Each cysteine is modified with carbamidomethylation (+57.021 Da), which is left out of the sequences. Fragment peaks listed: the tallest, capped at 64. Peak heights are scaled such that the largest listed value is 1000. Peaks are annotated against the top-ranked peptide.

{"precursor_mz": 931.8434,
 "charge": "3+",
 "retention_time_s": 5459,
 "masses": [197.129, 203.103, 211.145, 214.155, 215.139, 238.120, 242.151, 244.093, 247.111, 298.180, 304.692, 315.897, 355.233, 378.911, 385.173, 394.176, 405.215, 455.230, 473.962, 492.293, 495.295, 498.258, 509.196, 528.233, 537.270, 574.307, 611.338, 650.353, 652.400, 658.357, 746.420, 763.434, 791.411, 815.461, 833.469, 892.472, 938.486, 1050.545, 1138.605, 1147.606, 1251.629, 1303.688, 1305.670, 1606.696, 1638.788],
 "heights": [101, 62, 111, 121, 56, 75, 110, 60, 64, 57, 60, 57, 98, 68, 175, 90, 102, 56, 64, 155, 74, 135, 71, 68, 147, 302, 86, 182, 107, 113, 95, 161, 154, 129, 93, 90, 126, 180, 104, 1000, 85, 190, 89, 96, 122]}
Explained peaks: y4 at 537.270; y5 at 650.353; y6 at 763.434; y7 at 892.472; y9 at 1050.545; y10 at 1147.606; y10^2 at 574.307; y12 at 1303.688; b2 at 242.151; b3 at 355.233; b7 at 833.469; y3-NH3 at 405.215; y6-NH3 at 746.420; b6-H2O at 652.400; b7-H2O at 815.461; a2 at 214.155; int(VP) at 197.129; int(PL) at 211.145; int(LT) at 215.139; int(DQ) at 244.093; int(PSAE) at 385.173; int(PLIGN) at 495.295; int(PSAEI) at 498.258; int(PSAEIL) at 611.338; int(PLIGNY) at 658.357
Proposed peptides:
1. QLLTLTYPLIGNYGVPSAEILDQFK	very likely
Formula: C131H205N29O38
Theoretical neutral mass: 2792.5000 Da
Bond coverage: 10 of 24
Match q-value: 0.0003
Observed mass: 2792.508 Da
Order taken from the database: Q1-L2, T4-Y7, P8-Y13, G14-V15, S17-A18, D22-K25

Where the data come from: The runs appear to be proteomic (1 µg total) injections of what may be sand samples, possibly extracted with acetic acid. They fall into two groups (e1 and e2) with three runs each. Peptides were produced with trypsin as the protease. The spectra were recorded with HCD fragmentation.